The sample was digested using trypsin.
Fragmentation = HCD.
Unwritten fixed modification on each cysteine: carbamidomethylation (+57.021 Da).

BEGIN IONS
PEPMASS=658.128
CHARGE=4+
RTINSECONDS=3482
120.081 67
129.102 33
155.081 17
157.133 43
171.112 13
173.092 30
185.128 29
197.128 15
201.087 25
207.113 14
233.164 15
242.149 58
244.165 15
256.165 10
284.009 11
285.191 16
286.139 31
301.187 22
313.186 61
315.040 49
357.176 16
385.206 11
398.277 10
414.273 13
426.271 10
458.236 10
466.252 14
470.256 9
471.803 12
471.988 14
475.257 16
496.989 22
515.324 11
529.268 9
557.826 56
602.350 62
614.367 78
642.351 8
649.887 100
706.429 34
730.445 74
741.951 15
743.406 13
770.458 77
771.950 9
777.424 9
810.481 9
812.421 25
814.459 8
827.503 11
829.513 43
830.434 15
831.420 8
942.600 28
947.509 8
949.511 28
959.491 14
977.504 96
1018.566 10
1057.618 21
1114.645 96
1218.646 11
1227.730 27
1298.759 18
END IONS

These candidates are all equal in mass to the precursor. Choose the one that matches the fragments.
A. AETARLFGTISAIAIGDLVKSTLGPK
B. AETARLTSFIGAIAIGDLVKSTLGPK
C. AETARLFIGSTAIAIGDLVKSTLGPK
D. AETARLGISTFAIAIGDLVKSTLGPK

Option: B; peptide: AETARLTSFIGAIAIGDLVKSTLGPK. Number of matched b and y ions: 24 for A, 26 for B, 23 for C and 23 for D.

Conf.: 0.99
Fragment ions: F immonium at 120.08 | y1-H2O+ at 129.10 | internal GP at 155.08 | internal AI-CO at 157.13 | internal IG at 171.11 | a2+ at 173.09 | internal AI at 185.13 | b2+ at 201.09 | internal IGA at 242.15 | y2+ at 244.17 | internal AIA at 256.17 | internal IGD at 286.14 | y3+ at 301.19 | internal GAIA at 313.19 | internal AIGD at 357.18 | internal GDLV at 385.21 | y4+ at 414.27 | internal ETAR at 458.24 | y9++ at 471.80 | b5+ at 529.27 | y11++ at 557.83 | y6+ at 602.35 | y12++ at 614.37 | b6+ at 642.35 | y13++ at 649.89 | y14++ at 706.43 | y7+ at 730.45 | y15++ at 741.95 | b7+ at 743.41 | y16++ at 770.46 | y24+++ at 810.48 | b8-H2O+ at 812.42 | y8+ at 829.51 | b8+ at 830.43 | y9+ at 942.60 | a9+ at 949.51 | b9-H2O+ at 959.49 | b9+ at 977.50 | y10+ at 1057.62 | y11+ at 1114.65 | b12+ at 1218.65 | y12+ at 1227.73 | y13+ at 1298.76